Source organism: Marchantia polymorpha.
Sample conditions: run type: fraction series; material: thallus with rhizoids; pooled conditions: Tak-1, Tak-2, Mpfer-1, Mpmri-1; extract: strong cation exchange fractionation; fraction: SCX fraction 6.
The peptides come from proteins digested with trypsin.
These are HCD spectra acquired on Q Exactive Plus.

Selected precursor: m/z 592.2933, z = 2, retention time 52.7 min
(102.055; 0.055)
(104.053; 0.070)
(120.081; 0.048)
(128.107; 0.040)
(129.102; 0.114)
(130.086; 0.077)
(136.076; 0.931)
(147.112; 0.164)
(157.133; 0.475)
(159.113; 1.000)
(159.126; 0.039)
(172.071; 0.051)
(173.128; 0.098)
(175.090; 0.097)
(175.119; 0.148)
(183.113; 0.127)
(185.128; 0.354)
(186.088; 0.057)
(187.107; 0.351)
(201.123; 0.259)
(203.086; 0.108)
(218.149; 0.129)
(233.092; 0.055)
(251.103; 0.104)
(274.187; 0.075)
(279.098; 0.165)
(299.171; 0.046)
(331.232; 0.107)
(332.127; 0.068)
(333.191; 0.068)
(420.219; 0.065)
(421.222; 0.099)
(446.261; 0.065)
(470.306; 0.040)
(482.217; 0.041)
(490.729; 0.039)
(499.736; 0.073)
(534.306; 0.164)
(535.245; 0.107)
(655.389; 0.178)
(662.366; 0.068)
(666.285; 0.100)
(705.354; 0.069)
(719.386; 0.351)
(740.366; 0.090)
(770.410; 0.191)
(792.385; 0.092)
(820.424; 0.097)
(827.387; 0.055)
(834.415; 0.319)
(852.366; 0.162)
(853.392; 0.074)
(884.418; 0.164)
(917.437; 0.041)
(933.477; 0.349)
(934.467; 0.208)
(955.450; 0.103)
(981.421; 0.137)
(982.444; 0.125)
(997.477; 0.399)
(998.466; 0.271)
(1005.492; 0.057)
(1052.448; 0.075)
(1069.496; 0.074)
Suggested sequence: SVYDGQLM[+15.9949]VR
Match probability: 99%
Not ruled out: none found
PTMs: oxidation on M8
Chemical formula: C50H82N14O17S
Calculated mass: 1182.5703 Da
Precursor error: +1.5 ppm
Matched intensity: 51%
Bond coverage: 8 of 9
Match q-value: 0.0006
From protein: ER lumen protein retaining receptor (AXG93_4368s1070, A0A176VXW5)
Residues: 260-269
Protein's organism: Marchantia polymorpha
Neutral mass: 1182.572 Da
Residues the ladder does not order: S1-V2
Peaks accounted for:
imm(M)	104.05
imm(Y)	136.08
a2	159.11
y1	175.12
int. GQ	186.09
b2	187.11
int. YD-CO	251.10
y2	274.19
int. YD	279.10
y3	421.22
y4-CH4SO	470.31
y8-NH3++	490.73
y4	534.31
y6-CH4SO	655.39
y5	662.37
y6	719.39
y7-CH4SO	770.41
y7	834.42
y8-CH4SO	933.48
y8	997.48
Probable co-eluting peptide: LANGSM[+15.9949]FDIAK, 2+, precursor 591.79. Ions: y1 147.11, b2 185.13, y2 218.15, b3 299.17, y3 331.23, y4 446.26, y6 740.37, y8 884.42, y9 998.47, y10 1069.50